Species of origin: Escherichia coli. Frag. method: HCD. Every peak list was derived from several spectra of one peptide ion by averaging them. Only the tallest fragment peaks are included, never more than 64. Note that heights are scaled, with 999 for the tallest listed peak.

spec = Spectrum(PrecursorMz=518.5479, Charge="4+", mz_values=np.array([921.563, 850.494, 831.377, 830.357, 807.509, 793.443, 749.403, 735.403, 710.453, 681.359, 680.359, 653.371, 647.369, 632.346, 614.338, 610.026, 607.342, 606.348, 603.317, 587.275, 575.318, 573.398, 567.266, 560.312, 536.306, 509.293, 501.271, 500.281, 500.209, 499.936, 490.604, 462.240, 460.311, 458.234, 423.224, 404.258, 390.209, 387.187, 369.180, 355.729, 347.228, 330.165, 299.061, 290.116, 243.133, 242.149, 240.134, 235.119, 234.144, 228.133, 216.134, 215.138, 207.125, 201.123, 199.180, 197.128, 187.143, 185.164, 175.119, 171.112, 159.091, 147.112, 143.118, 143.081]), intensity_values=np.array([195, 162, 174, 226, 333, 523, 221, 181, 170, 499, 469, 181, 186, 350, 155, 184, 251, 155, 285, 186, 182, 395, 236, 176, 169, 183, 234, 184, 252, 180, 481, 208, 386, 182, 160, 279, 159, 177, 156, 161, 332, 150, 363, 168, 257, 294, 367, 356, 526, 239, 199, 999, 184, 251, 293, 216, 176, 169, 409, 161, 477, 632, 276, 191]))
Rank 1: LEKWQTHLIN(deam)PHIILSK (confidence 99%)
Modifications: deamidation on N10
Elemental formula: C97H155N25O25
Share of listed intensity explained: 36%
Species: Escherichia coli
Stretches of unproven order: K3-H7
Assigned peaks:
215.138: a2
147.112: y1
234.144: y2
681.359: b11++
159.091: immonium W
573.398: y5
460.311: y4
807.509: y7
347.228: y3
404.258: y7++
243.133: b2
462.240: b7++
216.134: y2-H2O
575.318: b9++
653.371: y16+++
710.453: y6
355.729: y6++